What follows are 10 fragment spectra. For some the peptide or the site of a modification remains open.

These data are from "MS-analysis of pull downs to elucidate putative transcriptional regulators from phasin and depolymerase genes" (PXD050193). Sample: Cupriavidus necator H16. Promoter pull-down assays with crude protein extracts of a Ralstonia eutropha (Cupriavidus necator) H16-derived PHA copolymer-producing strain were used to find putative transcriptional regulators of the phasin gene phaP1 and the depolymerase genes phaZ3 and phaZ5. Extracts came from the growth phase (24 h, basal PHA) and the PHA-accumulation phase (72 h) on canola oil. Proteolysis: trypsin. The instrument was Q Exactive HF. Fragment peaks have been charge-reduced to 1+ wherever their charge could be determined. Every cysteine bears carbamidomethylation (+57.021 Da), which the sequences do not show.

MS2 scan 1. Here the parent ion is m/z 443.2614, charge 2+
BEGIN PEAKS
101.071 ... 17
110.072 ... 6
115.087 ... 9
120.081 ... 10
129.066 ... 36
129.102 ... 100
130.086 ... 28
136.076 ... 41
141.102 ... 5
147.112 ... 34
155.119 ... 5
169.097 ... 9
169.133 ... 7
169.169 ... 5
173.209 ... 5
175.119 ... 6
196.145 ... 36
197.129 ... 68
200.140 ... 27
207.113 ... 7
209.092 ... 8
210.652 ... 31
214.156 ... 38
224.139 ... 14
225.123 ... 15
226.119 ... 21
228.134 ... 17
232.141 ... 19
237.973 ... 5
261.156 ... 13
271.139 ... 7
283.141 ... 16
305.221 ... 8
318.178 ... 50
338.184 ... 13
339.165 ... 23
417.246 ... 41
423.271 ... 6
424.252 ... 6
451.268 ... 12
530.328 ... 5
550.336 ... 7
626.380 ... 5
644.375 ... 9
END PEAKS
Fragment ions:
147.112	y1 +K
261.156	y2 +N
318.178	y3 +G
417.246	y4 +V
530.328	y5 +I
644.375	y6 +N
129.102	y1-H2O
130.086	y1-NH3
224.139	b2-H2O
225.123	b2-NH3
338.184	b3-H2O
339.165	b3-NH3
451.268	b4-H2O
550.336	b5-H2O
101.071	a1
214.156	a2
271.139	internal-VGN
Call: QINIVGNK, 99%
Monoisotopic mass: 884.5080 Da
Protein match: Outer membrane protein assembly factor BamA (bamA, Q0KA24)

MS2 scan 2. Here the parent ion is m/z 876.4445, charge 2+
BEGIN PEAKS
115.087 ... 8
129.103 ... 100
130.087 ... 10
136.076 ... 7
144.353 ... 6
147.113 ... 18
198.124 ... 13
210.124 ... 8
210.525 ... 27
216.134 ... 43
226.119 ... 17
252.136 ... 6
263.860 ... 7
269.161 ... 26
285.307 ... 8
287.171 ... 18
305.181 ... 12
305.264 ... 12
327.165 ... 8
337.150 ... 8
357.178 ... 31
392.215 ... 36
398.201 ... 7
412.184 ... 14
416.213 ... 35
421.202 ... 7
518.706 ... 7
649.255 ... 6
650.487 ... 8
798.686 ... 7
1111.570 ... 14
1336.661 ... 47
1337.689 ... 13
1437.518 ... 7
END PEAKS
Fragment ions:
147.113	y1 +K
305.181	y3 +GT
392.215	y4 +S
1111.570	y11
1336.661	y13 +PQ
216.134	b2 +SK
287.171	b3 +A
416.213	b4 +E
129.103	y1-H2O
130.087	y1-NH3
198.124	b2-H2O
269.161	b3-H2O
398.201	b4-H2O
226.119	internal-PQ
412.184	internal-PQAD
136.076	imm(Y)
Call: SKAEPQADGSYLISGTK, 90%
Monoisotopic mass: 1750.8737 Da
Protein match: 3-methylmercaptopropionyl-CoA dehydrogenase (acaD, Q0KEG1)

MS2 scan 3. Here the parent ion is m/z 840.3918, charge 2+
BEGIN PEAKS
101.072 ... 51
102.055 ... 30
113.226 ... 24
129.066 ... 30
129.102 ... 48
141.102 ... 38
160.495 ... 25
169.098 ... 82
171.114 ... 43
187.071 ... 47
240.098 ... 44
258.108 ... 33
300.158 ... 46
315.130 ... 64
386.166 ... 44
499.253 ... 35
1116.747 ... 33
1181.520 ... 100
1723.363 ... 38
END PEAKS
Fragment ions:
1181.520	y11
171.114	b2 +LG
300.158	b3 +E
499.253	b5 +QA
129.102	y1-H2O
315.130	internal-GEQ
386.166	internal-GEQA
101.072	imm(Q)
102.055	imm(E)
Call: LGEQAPDFTADTTEGK, 60%

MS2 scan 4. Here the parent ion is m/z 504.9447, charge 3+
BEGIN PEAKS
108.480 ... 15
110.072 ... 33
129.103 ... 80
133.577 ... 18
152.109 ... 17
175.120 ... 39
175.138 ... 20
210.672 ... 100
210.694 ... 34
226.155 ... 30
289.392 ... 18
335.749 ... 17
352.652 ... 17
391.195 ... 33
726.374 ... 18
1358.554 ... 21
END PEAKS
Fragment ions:
175.120	y1 +R
391.195	y3 +SE
226.155	b2 +KP
Call: KPKPGMLEQISER, 90%
Monoisotopic mass: 1511.8130 Da
Protein match: D,D-heptose 1,7-bisphosphate phosphatase (gmhB, Q0KEA1)

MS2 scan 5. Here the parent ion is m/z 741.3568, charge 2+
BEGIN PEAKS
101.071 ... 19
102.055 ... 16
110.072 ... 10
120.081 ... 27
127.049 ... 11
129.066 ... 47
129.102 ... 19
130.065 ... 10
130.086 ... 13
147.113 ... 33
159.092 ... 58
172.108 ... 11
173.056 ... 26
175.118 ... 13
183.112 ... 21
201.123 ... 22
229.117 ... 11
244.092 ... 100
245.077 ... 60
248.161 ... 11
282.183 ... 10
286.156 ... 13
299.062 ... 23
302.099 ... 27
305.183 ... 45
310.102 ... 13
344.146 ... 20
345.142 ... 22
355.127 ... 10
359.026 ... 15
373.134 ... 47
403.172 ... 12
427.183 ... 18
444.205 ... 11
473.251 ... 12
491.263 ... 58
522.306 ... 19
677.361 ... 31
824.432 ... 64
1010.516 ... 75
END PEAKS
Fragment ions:
147.113	y1 +K
248.161	y2 +T
305.183	y3 +G
491.263	y4 +W
677.361	y6 +SV
824.432	y7 +F
1010.516	y8 +W
129.066	b2 +AG
244.092	b3 +D
373.134	b4 +E
129.102	y1-H2O
130.086	y1-NH3
473.251	y4-H2O
355.127	b4-H2O
101.071	a2
345.142	a4
173.056	internal-GD
201.123	internal-EV-CO
229.117	internal-EV
245.077	internal-DE
286.156	internal-VW
302.099	internal-GDE
344.146	internal-DEV
102.055	imm(E)
120.081	imm(F)
159.092	imm(W)
Call: AGDEVWFSVWGTK, 99%
Monoisotopic mass: 1480.6987 Da
Protein match: Nitrite reductase (nirS, Q0JYW5)

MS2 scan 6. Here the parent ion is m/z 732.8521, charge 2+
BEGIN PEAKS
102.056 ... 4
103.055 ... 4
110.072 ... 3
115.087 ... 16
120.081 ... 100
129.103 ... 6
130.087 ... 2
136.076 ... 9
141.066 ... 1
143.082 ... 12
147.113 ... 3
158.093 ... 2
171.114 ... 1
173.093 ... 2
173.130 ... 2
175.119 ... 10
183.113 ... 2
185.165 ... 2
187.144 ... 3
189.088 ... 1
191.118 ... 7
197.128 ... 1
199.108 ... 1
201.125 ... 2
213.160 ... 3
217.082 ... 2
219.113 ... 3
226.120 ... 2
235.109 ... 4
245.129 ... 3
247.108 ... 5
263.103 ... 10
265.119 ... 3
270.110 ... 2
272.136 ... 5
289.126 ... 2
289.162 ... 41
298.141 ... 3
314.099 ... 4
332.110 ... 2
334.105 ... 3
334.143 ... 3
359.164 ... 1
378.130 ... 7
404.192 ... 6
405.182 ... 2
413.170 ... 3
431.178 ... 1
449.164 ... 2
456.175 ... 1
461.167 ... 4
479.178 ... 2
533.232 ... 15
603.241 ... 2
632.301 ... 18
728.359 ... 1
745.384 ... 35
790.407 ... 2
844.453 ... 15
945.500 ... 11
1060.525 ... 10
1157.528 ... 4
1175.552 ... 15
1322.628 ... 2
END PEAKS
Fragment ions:
175.119	y1 +R
289.162	y2 +N
404.192	y3 +D
533.232	y4 +E
632.301	y5 +V
745.384	y6 +L
844.453	y7 +V
945.500	y8 +T
1060.525	y9 +D
1175.552	y10 +D
1322.628	y11 +F
143.082	b2 +AA
405.182	b4 +FD
158.093	y1-NH3
728.359	y6-NH3
272.136	b3-H2O
603.241	b6-H2O
115.087	a2
173.130	internal-TV-CO
183.113	internal-TV-H2O
185.165	internal-VL-CO
189.088	internal-DT-CO
191.118	internal-AF-CO
201.125	internal-TV
213.160	internal-VL
217.082	internal-DT
219.113	internal-AF
235.109	internal-FD-CO
263.103	internal-FD
314.099	internal-DDT-H2O
332.110	internal-DDT
378.130	internal-FDD
431.178	internal-DDTV
449.164	internal-AFDD
479.178	internal-FDDT
102.056	imm(E)
120.081	imm(F)
Call: AAFDDTVLVEDNR, 99%
Monoisotopic mass: 1463.6892 Da
Protein match: UvrABC system protein A (uvrA2, Q0K0W6)

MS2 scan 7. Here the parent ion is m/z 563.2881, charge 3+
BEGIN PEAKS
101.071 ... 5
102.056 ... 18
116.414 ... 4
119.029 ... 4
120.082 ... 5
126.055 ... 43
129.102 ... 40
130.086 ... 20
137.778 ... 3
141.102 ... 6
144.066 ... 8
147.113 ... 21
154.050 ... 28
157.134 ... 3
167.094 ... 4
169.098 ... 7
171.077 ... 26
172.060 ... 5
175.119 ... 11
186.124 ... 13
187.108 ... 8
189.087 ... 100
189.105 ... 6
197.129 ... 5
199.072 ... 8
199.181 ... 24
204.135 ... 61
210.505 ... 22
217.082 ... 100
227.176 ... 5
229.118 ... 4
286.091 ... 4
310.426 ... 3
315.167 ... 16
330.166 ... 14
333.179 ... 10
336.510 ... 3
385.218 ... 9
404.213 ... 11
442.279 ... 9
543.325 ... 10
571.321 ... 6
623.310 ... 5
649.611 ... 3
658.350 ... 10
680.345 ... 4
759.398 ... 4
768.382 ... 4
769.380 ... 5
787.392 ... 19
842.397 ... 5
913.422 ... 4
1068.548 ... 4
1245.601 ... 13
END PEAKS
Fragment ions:
147.113	y1 +K
204.135	y2 +G
333.179	y3 +E
167.094	y3++
404.213	y4 +A
1245.601	y11
623.310	y11++
217.082	b2 +SE
330.166	b3 +L
129.102	y1-H2O
130.086	y1-NH3
186.124	y2-H2O
187.108	y2-NH3
315.167	y3-H2O
199.072	b2-H2O
189.087	a2
199.181	internal-LL-CO
227.176	internal-LL
229.118	internal-LD
102.056	imm(E)
Call: SELLDENDRVIAEGK, 99%
Monoisotopic mass: 1686.8424 Da
Protein match: DNA-directed RNA polymerase subunit beta' (rpoC, Q0K607)

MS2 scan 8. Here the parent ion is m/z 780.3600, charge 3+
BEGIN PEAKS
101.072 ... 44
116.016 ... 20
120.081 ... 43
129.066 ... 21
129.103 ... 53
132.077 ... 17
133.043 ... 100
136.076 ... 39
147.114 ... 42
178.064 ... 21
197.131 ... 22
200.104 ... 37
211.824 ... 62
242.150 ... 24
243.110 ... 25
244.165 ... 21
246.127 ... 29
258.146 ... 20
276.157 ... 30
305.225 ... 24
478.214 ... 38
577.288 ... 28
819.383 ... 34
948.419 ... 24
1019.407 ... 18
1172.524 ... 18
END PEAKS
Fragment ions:
147.114	y1 +K
276.157	y2 +E
478.214	y4 +SD
577.288	y5 +V
819.383	y7 +NQ
948.419	y8 +E
129.103	y1-H2O
258.146	y2-H2O
1172.524	y10-NH3
1019.407	b9-H2O
101.072	a1
200.104	internal-AGA
120.081	imm(F)
133.043	imm(C(cam))
Call: QFIEAGACCIQIENQVSDEK, 90%
Monoisotopic mass: 2338.0569 Da
Protein match: Isocitrate lyase (iclA, Q0K9L3)

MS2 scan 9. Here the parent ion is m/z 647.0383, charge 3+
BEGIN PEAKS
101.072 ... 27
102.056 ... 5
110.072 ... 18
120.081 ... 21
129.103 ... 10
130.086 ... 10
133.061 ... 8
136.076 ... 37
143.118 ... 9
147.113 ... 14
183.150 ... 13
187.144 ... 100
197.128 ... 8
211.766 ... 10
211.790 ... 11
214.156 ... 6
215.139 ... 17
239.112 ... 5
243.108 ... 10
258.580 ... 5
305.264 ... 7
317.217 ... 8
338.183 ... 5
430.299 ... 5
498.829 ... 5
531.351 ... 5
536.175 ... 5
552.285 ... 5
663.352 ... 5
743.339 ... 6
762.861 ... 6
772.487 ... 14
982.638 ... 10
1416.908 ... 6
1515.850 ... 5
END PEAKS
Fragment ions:
147.113	y1 +K
317.217	y3 +GL
430.299	y4 +L
531.351	y5 +T
772.487	y8 +GAL
982.638	y10 +PL
215.139	b2 +TL
129.103	y1-H2O
130.086	y1-NH3
197.128	b2-H2O
187.144	a2
239.112	internal-TH
243.108	internal-NQ
338.183	internal-THV
101.072	imm(Q)
110.072	imm(H)
136.076	imm(Y)
Call: TLNQTHVYPLGALTLGLK, 90%
Monoisotopic mass: 1938.0938 Da

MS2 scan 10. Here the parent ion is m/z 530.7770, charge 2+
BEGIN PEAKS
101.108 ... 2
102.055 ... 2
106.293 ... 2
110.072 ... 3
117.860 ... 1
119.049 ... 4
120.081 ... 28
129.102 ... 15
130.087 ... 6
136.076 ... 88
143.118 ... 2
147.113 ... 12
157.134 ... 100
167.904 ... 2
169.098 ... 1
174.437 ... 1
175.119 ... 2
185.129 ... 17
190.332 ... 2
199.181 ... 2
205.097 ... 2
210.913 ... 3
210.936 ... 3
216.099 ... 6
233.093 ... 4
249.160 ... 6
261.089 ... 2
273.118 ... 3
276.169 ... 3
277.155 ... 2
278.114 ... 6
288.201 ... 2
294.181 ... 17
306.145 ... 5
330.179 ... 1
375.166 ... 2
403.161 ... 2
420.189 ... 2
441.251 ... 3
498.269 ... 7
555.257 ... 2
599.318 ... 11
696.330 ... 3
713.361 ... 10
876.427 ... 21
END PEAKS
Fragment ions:
147.113	y1 +K
294.181	y2 +F
441.251	y3 +F
498.269	y4 +G
599.318	y5 +T
713.361	y6 +N
876.427	y7 +Y
185.129	b2 +AL
129.102	y1-H2O
130.087	y1-NH3
276.169	y2-H2O
277.155	y2-NH3
696.330	y6-NH3
330.179	b3-H2O
157.134	a2
205.097	internal-GF
216.099	internal-NT
273.118	internal-NTG
278.114	internal-YN
306.145	internal-TGF
420.189	internal-NTGF
101.108	imm(K)
120.081	imm(F)
136.076	imm(Y)
Call: ALYNTGFFK, 99%
Monoisotopic mass: 1059.5389 Da
Protein match: Outer membrane protein assembly factor BamA (bamA, Q0KA24)